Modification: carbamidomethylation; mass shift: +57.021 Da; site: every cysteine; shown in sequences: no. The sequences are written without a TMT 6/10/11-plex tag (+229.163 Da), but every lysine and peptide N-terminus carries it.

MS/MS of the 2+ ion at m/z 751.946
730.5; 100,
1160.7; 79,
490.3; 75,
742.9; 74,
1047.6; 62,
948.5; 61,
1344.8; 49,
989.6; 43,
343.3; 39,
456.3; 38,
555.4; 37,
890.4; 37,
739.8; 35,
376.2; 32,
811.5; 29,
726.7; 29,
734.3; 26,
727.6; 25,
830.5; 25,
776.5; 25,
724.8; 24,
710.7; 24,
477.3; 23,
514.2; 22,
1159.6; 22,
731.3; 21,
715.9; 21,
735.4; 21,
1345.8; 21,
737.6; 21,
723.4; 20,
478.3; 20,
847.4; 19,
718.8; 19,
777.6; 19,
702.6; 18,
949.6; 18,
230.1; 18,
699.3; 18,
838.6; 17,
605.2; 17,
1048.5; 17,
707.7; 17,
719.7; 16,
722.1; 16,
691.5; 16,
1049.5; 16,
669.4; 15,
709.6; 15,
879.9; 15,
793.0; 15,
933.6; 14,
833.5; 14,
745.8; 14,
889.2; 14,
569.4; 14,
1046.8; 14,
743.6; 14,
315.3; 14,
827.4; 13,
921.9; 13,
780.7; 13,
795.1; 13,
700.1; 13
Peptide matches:
* ILVTAYVPNAGR: 99%
Monoisotopic mass: 1501.8820 Da; Intensity explained: 34%; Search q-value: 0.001; From protein: DNA repair nuclease/redox regulator APEX1 (Apex1, P43138); Position in protein: 165-176; Protein's organism: Rattus norvegicus; Precursor neutral mass: 1501.877 Da
Fragment matches: a1 315.3 | b1 343.3 | b2 456.3 | y5 514.2 | b3 555.4 | precursor-H2O^2 742.9 | y7 776.5 | y8-NH3 830.5 | y8 847.4 | y9 948.5 | y9 iso1 949.6 | b7 989.6 | y10 1047.6 | y10 iso1 1048.5 | y11 1160.7

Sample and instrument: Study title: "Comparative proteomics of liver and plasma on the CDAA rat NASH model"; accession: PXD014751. The sample was obtained from Rattus norvegicus. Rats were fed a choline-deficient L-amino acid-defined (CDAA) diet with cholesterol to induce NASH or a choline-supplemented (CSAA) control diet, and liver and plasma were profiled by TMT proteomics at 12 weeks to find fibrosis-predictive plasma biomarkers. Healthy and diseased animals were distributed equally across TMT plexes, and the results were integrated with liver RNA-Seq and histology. Digestion enzyme: trypsin. Tandem mass spectra were obtained on Orbitrap Fusion Lumos by means of CID fragmentation. Fragment tolerance: 0.5 m/z.